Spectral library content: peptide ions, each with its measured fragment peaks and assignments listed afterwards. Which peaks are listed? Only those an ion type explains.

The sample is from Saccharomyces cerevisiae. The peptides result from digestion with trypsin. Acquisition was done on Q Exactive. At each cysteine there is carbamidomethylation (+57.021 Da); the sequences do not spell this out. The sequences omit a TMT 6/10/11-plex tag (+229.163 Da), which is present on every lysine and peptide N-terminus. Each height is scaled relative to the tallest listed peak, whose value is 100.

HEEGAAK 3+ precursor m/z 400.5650
110.071/80.7% <imm(H)>;184.118/13.1% <b1^2>;230.171/100.0% <intact tag>;248.640/8.6% <b2^2>;313.161/6.9% <b3^2>
332.667/6.1% <b4-H2O^2>;339.235/11.8% <a1>;341.671/13.3% <b4^2>;367.230/42.7% <b1>;376.276/53.1% <y1>
430.286/7.3% <y2-NH3>;447.313/39.0% <y2>;496.272/10.8% <b2>;575.373/9.0% <y4>;625.309/7.2% <b3>
Confidence: 99%

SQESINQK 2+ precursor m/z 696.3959
230.171/100.0% <intact tag>;289.208/9.0% <a1>;317.203/22.0% <b1>;376.276/22.1% <y1>;417.266/3.6% <a2>
445.261/13.1% <b2>;487.310/3.0% <y2-NH3>;504.336/10.6% <y2>;546.309/10.8% <a3>;574.304/26.3% <b3>
601.354/3.6% <y3-NH3>;618.378/24.6% <y3>;643.327/3.9% <b4-H2O>;661.336/29.0% <b4>;687.393/6.1% <precursor-H2O^2>
687.885/8.5% <precursor-NH3^2>;731.464/7.6% <y4>;746.425/8.9% <a5>;756.411/3.0% <b5-H2O>;774.421/14.0% <b5>
818.494/18.4% <y5>;870.456/2.4% <b6-H2O>;888.464/15.2% <b6>;947.539/5.9% <y6>;988.529/4.7% <a7>
1016.523/12.0% <b7>;1075.596/5.7% <y7>
Confidence: 99%

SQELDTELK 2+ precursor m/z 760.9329
230.171/100.0% <intact tag>;231.098/3.9% <int. TE>;289.208/11.0% <a1>;317.203/21.8% <b1>;376.277/42.5% <y1>
417.267/7.9% <a2>;427.251/4.8% <b2-H2O>;445.262/22.1% <b2>;459.208/2.4% <int. ELDT>;489.361/28.8% <y2>
546.309/12.8% <a3>;574.305/33.8% <b3>;618.402/8.8% <y3>;659.394/5.0% <a4>;687.389/16.1% <b4>
719.451/30.1% <y4>;751.929/7.7% <precursor-H2O^2>;802.415/49.0% <b5>;834.477/14.7% <y5>;875.470/3.9% <a6>
885.451/3.4% <b6-H2O>;903.463/13.4% <b6>;947.562/14.1% <y6>;1004.510/10.1% <a7>;1014.496/7.9% <b7-H2O>
1032.506/28.8% <b7>;1076.604/10.4% <y7>;1145.590/11.2% <b8>;1204.667/4.4% <y8>
Confidence: 99%